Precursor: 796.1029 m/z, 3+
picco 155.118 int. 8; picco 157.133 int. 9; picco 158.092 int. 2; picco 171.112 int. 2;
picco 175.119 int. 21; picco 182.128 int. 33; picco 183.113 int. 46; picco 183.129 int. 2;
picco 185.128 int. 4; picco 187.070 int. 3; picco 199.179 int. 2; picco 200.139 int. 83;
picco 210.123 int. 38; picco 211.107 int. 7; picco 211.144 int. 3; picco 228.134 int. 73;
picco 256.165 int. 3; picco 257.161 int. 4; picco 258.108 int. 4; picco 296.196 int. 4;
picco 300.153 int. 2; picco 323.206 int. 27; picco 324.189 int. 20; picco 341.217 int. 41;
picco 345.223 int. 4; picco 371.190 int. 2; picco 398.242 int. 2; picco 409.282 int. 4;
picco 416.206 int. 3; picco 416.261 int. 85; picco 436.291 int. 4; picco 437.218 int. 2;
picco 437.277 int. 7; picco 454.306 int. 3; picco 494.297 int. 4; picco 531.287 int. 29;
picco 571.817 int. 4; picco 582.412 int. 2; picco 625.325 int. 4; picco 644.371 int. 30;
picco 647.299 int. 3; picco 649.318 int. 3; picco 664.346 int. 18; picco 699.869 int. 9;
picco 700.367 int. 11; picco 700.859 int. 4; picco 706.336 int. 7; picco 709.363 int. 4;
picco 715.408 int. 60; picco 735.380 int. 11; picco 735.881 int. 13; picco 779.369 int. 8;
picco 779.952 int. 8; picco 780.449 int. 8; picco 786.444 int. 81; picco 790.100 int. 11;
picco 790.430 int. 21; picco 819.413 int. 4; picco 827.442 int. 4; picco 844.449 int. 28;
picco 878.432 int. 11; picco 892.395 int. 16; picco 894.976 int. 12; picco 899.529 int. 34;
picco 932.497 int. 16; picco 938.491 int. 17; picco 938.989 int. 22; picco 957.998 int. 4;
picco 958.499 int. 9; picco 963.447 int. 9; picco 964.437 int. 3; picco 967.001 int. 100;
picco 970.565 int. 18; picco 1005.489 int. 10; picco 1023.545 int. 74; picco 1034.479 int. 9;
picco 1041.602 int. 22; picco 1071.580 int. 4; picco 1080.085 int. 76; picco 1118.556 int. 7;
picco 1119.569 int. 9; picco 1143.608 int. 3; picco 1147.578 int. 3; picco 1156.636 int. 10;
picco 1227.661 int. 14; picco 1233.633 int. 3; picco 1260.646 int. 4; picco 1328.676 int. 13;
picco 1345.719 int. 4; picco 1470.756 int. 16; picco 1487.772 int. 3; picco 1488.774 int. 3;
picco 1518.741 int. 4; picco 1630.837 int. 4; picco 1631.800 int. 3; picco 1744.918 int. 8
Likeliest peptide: QVILGSTPLLDADAALAALDAAVR with a sodium ion in place of a proton (+21.982 Da); the site is not settled (high)
Source protein: Probable glyceraldehyde-3-phosphate dehydrogenase (PA2323, Q9I1F5)
Taxon: Pseudomonas aeruginosa
Neutral mass: 2385.287 Da
Assigned peaks:
175.119,y1 +R
345.223,y3 +AV
416.261,y4 +A
531.287,y5 +D
644.371,y6 +L
715.408,y7 +A
786.444,y8 +A
899.529,y9 +L
970.565,y10 +A
1041.602,y11 +A
1156.636,y12 +D
1227.661,y13 +A
844.449,y17++
894.976,y18++ +T
938.491,y19++ +S
967.001,y20++ +G
1023.545,y21++ +L
1080.085,y22++ +I
228.134,b2 +QV
341.217,b3 +I
454.306,b4 +L
1487.772,b15
158.092,y1-NH3
257.161,y2-NH3
957.998,y20-H2O++
1071.580,y22-NH3++
210.123,b2-H2O
211.107,b2-NH3
323.206,b3-H2O
324.189,b3-NH3
436.291,b4-H2O
437.277,b4-NH3
494.297,b5-NH3
1328.676,b13-NH3
200.139,a2
790.100,precursor-H2O+++
790.430,precursor-NH3+++
157.133,int. AL-CO
171.112,int. LG
185.128,int. AL
187.070,int. AD
211.144,int. PL
256.165,int. AAL
258.108,int. ADA
300.153,int. ALD
371.190,int. DAAL
647.299,int. PLLD(na)AD
938.989,y19++ isotope
1488.774,b15 isotope

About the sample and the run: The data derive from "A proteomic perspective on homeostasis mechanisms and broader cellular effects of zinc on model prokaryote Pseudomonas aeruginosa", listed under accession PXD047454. Source species: Pseudomonas aeruginosa PAO1. Proteomic study of how zinc availability affects Pseudomonas aeruginosa, comparing cultures grown in M9 minimal medium with or without 14.2 µM added Zn2+. Strain MPAO1 and a cntM knockout unable to make the zinc-complexing metabolite pseudopaline were used, with biological triplicates analysed by both DDA and DIA. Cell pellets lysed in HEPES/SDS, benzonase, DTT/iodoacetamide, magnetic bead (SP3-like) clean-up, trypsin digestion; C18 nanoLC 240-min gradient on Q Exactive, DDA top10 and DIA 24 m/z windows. Conditions of this sample: material: cells; medium: M9 minimal medium; time: 16 h (mid-log phase). The protease used was trypsin. Run on Q Exactive.